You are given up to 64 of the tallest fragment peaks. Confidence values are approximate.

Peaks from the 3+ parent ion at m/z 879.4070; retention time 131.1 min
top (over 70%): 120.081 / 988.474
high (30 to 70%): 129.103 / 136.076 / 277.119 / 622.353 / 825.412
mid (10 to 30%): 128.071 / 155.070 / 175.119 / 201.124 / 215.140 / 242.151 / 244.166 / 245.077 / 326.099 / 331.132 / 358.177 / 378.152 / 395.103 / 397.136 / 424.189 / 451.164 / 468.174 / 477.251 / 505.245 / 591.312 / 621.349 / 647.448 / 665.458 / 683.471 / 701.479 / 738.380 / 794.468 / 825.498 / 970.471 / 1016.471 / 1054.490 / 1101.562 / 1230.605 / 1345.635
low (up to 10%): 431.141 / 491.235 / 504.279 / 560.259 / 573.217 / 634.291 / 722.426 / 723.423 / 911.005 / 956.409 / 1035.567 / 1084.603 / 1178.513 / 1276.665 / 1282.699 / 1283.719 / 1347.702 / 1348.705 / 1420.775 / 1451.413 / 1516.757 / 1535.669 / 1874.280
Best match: MVM[+15.9949]ISLEGEDGLDEIYSFSESLR (prob. 0.70) or M[+15.9949]VMISLEGEDGLDEIYSFSESLR (prob. 0.30)
Positional isomers that this scan does not fully resolve.
From protein: X-ray repair cross-complementing protein 5 (XRCC5, P13010)
Protein positions: 210-232
Explained peaks for the first candidate: {"175.119": "y1", "504.279": "y4", "591.312": "y5", "738.380": "y6", "825.412": "y7", "988.474": "y8", "1101.562": "y9", "1230.605": "y10", "1345.635": "y11", "378.152": "b3", "491.235": "b4", "1178.513": "b11", "1535.669": "b14", "970.471": "y8-18", "560.259": "b5-18", "201.124": "internal IS", "245.077": "internal ED", "431.141": "internal EGED", "120.081": "imm. F", "136.076": "imm. Y"}

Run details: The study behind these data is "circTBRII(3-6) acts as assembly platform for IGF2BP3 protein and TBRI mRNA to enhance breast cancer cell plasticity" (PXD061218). Sampled organism(s): Homo sapiens. Sample details: strain: MDA-MB-231; material: cell lysate; extract: RNA pull-down with biotinylated antisense probe, on-bead tryptic digest. Proteins were cut into peptides with trypsin. Note that the data were acquired on Orbitrap Exploris 480 with HCD fragmentation.